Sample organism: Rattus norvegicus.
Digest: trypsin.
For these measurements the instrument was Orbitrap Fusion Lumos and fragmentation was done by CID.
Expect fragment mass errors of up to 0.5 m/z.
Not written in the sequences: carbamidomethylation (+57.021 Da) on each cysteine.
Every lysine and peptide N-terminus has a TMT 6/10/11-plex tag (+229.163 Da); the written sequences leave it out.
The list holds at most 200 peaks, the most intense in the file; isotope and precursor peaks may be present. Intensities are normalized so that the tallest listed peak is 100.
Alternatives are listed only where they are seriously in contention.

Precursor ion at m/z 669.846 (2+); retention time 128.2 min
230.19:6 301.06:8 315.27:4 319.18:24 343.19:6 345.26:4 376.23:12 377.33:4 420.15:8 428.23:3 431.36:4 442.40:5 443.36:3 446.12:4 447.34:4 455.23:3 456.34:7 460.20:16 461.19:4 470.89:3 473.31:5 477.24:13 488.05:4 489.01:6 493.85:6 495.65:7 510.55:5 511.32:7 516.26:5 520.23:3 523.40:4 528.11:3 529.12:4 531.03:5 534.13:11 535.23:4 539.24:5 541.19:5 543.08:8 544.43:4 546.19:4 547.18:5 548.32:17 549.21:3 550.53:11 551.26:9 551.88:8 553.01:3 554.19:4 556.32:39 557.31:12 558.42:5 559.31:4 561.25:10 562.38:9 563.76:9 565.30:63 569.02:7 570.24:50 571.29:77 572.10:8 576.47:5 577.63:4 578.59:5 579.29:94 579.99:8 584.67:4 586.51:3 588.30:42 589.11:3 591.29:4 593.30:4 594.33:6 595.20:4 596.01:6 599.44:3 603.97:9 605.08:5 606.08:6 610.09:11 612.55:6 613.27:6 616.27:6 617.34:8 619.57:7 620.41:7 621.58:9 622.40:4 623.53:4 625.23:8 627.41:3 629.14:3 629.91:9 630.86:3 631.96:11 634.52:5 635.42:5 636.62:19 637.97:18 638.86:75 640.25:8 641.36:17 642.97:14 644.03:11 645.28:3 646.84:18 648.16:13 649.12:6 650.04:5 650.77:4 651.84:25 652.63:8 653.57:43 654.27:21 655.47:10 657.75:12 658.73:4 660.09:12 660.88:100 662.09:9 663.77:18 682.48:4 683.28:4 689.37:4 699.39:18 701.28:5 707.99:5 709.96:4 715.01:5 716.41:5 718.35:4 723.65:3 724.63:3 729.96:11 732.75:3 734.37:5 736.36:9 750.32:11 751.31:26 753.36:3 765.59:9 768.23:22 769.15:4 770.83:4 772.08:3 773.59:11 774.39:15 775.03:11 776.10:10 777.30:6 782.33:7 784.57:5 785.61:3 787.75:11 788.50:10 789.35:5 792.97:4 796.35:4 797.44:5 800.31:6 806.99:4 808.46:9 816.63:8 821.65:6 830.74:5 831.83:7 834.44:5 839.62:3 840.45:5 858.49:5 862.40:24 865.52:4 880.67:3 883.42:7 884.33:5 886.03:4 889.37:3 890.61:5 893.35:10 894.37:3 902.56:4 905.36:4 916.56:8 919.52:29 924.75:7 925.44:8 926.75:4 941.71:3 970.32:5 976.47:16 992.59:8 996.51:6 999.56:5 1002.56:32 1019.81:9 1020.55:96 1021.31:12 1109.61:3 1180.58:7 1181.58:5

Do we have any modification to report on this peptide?
No, nothing to report.

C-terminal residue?
Tyrosine, Y.

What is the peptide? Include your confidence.
1. LIDQYGTHY, 0.99

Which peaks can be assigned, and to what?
{"660.88": "parent-H2O++", "1020.55": "b7", "579.29": "b8++", "571.29": "b3", "1002.56": "b7-H2O", "919.52": "b6", "751.31": "y6-NH3", "319.18": "y2", "862.40": "b5", "768.23": "y6", "699.39": "b4", "477.24": "y4", "750.32": "y6-H2O", "572.10": "b3 isotope", "420.15": "y3", "640.25": "y5", "456.34": "b2", "883.42": "y7", "343.19": "b1", "315.27": "a1", "769.15": "y6 isotope"}

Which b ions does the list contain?
b1, b2, b3, b4, b5, b6, b7 and b8.